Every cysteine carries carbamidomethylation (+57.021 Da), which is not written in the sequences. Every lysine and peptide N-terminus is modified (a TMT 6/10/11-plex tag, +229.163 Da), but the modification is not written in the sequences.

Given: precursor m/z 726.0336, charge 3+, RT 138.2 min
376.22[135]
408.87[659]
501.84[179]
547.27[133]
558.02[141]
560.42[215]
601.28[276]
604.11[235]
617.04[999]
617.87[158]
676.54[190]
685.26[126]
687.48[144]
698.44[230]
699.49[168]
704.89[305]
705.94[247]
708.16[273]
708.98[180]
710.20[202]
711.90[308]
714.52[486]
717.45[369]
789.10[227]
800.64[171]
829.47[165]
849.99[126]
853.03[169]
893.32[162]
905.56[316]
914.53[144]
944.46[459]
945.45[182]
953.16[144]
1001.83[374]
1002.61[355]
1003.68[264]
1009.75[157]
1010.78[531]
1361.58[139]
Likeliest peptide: LEEPMDTEADLQFRPR 99%
Modified residues: only the fixed ones
Formula: C91[13C]4H151N24[15N]O31S
Theoretical neutral mass: 2175.0833 Da
Precursor mass error: -2.0 ppm
Share of listed intensity explained: 38%
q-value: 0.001
From protein: 26S proteasome non-ATPase regulatory subunit 3 (Psmd3, P14685)
Measured neutral mass: 2175.079 Da
Assigned peaks: 617.04 y10++, 408.87 y6++, 944.46 b6+, 1001.83 b15++, 601.28 b3+, 698.44 b4+, 945.45 b6+ isotope, 501.84 y8++, 853.03 y14++, 829.47 b5+, 914.53 y7-NH3+, 953.16 b14++

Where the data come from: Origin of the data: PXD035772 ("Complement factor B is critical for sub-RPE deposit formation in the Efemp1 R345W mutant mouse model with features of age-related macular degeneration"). Source species: Mus musculus. Protease used: trypsin. Spectra from Orbitrap Fusion Lumos, fragmentation method CID. Low-resolution MS/MS; allow 0.5 m/z on fragment masses.